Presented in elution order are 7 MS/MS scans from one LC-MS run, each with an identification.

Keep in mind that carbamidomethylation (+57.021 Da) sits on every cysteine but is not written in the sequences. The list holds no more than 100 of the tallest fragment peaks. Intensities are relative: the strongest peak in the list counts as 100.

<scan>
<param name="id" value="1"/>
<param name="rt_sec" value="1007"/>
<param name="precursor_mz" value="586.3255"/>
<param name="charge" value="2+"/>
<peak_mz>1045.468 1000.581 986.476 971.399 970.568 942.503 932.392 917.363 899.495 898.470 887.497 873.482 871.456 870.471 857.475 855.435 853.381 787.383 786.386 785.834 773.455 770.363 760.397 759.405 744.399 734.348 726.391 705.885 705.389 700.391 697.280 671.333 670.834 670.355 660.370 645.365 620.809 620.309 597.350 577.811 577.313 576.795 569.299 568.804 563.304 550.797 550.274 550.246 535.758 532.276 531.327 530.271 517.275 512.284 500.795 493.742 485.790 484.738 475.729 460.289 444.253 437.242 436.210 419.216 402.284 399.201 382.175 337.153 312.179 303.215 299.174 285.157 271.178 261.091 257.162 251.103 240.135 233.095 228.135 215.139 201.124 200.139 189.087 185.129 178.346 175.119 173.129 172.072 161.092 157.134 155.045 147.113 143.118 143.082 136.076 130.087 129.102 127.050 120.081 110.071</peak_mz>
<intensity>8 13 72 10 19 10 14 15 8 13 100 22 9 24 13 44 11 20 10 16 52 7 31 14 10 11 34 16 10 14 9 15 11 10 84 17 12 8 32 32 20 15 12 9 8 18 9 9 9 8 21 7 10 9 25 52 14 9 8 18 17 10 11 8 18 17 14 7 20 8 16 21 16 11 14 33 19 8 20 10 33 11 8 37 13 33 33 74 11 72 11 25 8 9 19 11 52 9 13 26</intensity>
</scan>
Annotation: 147.11: y1 +K; 303.22: y2 +R; 402.28: y3 +V; 531.33: y4 +E; 660.37: y5 +E; 773.46: y6 +I; 887.50: y7 +N; 444.25: y7^2; 1000.58: y8 +I; 500.80: y8^2; 172.07: b2 +GN; 285.16: b3 +I; 399.20: b4 +N; 512.28: b5 +I; 129.10: y1-18; 130.09: y1-17; 870.47: y7-17; 155.05: b2-17; 382.18: b4-17; 257.16: a3; 577.81: precursor-17^2
Leading candidate: GNINIEEVRK [almost certain]

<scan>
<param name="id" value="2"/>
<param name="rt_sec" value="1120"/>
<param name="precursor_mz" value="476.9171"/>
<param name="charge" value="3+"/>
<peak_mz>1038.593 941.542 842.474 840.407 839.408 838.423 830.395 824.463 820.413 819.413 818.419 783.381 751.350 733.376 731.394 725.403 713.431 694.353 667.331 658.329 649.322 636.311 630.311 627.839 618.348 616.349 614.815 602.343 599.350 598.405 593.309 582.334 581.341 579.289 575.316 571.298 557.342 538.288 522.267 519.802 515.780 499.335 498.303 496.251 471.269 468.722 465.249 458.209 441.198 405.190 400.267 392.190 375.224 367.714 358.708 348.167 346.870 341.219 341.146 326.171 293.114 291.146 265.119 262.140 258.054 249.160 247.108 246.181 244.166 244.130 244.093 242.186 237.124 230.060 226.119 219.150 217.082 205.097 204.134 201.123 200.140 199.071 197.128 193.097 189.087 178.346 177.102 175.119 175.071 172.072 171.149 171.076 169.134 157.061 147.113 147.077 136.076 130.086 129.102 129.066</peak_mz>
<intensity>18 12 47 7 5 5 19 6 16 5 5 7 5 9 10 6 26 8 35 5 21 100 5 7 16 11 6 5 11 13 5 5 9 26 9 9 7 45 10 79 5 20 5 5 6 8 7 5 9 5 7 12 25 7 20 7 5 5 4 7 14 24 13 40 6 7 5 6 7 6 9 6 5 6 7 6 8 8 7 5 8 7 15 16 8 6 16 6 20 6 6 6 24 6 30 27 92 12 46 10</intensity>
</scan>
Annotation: 147.11: y1 +K; 244.17: y2 +P; 400.27: y3 +R; 499.34: y4 +V; 598.41: y5 +V; 713.43: y6 +D; 842.47: y7 +E; 941.54: y8 +V; 1038.59: y9 +P; 519.80: y9^2; 627.84: y11^2 +SE; 175.07: b2 +SS; 129.10: y1-18; 130.09: y1-17; 824.46: y7-18; 575.32: y10-18^2; 157.06: b2-18; 244.09: b3-18; 147.08: a2; 326.17: internal-EPV; 441.20: internal-PVED
Leading candidate: SSSEPVEDVVRPK [almost certain]
Another precursor seems to contribute: GGGFGGGGGFGK (2+), giving 172.07: b3; 204.13: y2; 465.25: y5; 522.27: y6; 579.29: y7; 636.31: y8; 783.38: y9

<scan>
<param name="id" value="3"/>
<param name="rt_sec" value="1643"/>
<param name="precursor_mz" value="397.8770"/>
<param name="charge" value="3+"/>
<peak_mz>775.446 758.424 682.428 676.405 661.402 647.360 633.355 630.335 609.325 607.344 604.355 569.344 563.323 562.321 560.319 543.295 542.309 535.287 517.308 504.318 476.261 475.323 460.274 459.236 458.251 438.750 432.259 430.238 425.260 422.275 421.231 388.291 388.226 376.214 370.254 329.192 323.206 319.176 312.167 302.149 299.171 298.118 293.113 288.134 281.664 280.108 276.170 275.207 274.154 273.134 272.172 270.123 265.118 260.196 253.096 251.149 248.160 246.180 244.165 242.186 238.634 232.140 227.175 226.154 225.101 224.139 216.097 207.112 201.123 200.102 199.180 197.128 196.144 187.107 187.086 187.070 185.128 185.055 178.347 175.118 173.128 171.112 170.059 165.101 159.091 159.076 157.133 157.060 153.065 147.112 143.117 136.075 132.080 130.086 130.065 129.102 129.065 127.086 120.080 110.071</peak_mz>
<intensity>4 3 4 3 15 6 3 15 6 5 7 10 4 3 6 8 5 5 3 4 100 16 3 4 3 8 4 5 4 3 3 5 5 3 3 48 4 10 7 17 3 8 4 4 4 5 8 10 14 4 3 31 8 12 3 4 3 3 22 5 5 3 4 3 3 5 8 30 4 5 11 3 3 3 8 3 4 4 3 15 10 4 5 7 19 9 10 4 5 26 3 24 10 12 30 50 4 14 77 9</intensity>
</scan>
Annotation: 147.11: y1 +K; 275.21: y2 +K; 388.29: y3 +L; 475.32: y4 +S; 661.40: y5 +W; 775.45: y6 +N; 388.23: y6^2; 438.75: y7^2 +T; 129.10: y1-18; 130.09: y1-17; 758.42: y6-17; 430.24: y7-17^2; 298.12: b2-18; 288.13: a2; 159.09: imm W
Leading candidate: EWTNWSLKK [highly likely]

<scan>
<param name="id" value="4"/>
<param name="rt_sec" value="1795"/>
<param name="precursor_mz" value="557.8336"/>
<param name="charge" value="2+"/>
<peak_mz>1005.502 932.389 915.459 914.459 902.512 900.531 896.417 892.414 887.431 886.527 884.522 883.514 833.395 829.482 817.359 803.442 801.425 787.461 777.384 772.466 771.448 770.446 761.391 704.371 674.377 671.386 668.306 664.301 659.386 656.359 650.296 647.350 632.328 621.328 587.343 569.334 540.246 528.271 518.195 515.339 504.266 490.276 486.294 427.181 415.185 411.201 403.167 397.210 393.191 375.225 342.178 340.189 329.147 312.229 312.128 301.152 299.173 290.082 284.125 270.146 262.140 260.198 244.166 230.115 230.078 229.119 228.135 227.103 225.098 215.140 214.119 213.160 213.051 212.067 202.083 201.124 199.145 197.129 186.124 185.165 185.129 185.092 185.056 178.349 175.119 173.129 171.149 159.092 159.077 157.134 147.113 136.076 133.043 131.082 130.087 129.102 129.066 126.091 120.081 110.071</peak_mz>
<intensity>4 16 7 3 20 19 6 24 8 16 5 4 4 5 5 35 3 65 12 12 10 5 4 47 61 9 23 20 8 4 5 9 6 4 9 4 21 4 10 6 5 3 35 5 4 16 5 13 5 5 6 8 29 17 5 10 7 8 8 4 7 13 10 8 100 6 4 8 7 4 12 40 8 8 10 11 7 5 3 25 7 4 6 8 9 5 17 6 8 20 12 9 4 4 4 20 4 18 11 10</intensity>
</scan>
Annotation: 175.12: y1 +R; 647.35: y7; 704.37: y8 +G; 803.44: y9 +V; 902.51: y10 +V; 213.16: b2 +VL; 312.23: b3 +V; 770.45: b9; 185.17: a2
Leading candidate: VLVVGGTGSLGR [almost certain]
Another precursor seems to contribute: DNVISTPEIK (2+), giving 147.11: y1; 230.08: b2; 260.20: y2; 329.15: b3; 486.29: y4; 587.34: y5; 674.38: y6; 787.46: y7; 886.53: y8

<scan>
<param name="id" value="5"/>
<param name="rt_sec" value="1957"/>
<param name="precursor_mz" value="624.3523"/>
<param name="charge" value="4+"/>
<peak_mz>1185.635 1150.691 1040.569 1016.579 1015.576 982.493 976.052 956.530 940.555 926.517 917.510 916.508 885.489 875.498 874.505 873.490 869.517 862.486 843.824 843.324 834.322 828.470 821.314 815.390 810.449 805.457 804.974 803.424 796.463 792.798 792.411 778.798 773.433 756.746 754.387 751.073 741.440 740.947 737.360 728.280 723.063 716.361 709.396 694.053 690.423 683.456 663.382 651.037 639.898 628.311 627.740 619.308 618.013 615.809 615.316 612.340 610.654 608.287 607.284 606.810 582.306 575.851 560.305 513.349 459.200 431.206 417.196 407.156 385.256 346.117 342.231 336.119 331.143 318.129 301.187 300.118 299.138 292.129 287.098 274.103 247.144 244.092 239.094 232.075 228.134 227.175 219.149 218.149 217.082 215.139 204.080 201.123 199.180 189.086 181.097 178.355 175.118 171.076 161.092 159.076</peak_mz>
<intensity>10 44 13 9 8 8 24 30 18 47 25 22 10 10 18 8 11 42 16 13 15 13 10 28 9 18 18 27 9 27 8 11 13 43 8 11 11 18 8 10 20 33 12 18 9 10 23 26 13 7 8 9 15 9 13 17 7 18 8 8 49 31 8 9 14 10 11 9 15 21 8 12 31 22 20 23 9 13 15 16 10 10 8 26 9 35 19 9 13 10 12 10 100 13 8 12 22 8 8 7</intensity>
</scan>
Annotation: 175.12: y1 +R; 385.26: y3 +PI; 513.35: y4 +K; 683.46: y6 +GL; 342.23: y6^2; 869.52: y8 +GE; 940.56: y9 +A; 1150.69: y11 +PI; 575.85: y11^2; 639.90: y12^2 +K; 690.42: y13^2 +T; 740.95: y14^2 +T; 804.97: y15^2 +Q; 862.49: y16^2 +D; 926.52: y17^2 +Q; 618.01: y17^3; 976.05: y18^2 +V; 651.04: y18^3; 1040.57: y19^2 +E; 694.05: y19^3; 723.06: y20^3 +S; 756.75: y21^3 +T; 227.18: b2 +LI; 796.46: y15-17^2; 917.51: y17-18^2; 199.18: a2; 244.09: internal-GEG; 300.12: internal-TSE-18; 318.13: internal-TSE; 417.20: internal-TSEV
Leading candidate: LITSEVQDQTTKPIAGEGLKPIR [almost certain]

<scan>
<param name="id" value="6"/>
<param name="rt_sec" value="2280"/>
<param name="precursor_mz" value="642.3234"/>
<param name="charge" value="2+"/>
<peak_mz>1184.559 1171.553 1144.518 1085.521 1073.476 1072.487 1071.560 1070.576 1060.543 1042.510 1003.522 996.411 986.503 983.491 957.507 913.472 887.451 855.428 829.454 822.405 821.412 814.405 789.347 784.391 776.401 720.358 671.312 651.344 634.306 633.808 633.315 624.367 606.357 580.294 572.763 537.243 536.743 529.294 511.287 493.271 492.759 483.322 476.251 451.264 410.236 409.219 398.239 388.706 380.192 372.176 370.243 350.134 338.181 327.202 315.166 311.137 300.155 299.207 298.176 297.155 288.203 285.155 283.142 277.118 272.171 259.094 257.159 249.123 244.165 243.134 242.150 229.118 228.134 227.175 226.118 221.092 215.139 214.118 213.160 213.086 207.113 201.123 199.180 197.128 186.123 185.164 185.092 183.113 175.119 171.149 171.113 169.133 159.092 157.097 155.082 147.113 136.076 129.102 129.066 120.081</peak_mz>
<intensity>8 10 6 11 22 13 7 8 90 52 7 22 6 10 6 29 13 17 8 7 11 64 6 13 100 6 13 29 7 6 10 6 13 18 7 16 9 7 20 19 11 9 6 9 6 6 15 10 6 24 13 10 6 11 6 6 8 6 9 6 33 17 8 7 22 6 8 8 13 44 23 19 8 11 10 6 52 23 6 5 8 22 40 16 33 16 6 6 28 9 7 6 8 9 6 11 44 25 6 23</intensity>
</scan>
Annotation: 175.12: y1 +R; 409.22: y3 +YA; 671.31: y5 +FD; 784.39: y6 +L; 855.43: y7 +A; 983.49: y9 +GA; 1184.56: y12 +GGS; 157.10: b2 +VG; 214.12: b3 +G; 283.14: b4-18; 129.10: a2; 186.12: a3; 633.32: precursor-18^2; 633.81: precursor-17^2; 120.08: imm F; 136.08: imm Y; 634.31: precursor-17^2+i
Leading candidate: VGGSGAALFDYAR [almost certain]

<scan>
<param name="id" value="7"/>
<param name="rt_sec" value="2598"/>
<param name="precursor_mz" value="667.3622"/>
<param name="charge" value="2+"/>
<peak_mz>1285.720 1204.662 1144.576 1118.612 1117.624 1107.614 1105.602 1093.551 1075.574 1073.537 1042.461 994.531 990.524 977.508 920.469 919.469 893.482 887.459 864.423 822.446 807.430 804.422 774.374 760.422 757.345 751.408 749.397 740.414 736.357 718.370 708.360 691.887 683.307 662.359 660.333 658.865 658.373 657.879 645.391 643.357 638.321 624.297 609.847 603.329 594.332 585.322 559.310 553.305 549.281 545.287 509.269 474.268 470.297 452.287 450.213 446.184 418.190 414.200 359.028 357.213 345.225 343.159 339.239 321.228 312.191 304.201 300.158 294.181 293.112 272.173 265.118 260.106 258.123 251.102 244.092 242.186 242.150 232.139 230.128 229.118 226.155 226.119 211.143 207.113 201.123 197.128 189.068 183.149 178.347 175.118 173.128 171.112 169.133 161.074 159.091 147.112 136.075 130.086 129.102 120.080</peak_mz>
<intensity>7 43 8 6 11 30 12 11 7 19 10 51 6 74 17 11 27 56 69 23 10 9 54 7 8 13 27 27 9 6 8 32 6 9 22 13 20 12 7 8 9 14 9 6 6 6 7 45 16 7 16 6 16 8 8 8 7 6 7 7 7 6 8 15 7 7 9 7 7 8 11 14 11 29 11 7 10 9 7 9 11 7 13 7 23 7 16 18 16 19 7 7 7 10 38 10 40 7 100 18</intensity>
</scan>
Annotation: 175.12: y1 +R; 450.21: y4 +MGS; 549.28: y5 +V; 662.36: y6 +I; 749.40: y7 +S; 864.42: y8 +D; 977.51: y9 +L; 1105.60: y10 +K; 553.31: y10^2; 609.85: y11^2 +L; 229.12: b2 +DL; 357.21: b3 +K; 470.30: b4 +L; 585.32: b5 +D; 452.29: b4-18; 201.12: a2
Leading candidate: DLKLDSIVMGSR [almost certain]
Another precursor seems to contribute: GMAWLNGEEIGR (2+), giving 189.07: b2; 232.14: y2; 260.11: b3; 345.23: y3; 446.18: b4; 474.27: y4; 660.33: y6; 774.37: y7; 887.46: y8; 1073.54: y9; 1144.58: y10

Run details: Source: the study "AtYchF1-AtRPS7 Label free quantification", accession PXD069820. Source species: Arabidopsis thaliana. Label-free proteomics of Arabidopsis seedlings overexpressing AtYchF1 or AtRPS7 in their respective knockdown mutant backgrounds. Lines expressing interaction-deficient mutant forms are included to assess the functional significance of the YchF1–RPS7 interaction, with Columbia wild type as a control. Recorded for this sample: material: whole seedlings; time: 11 days old. Digestion protease: trypsin. Fragmentation was carried out by HCD, with Orbitrap Fusion Lumos as the instrument.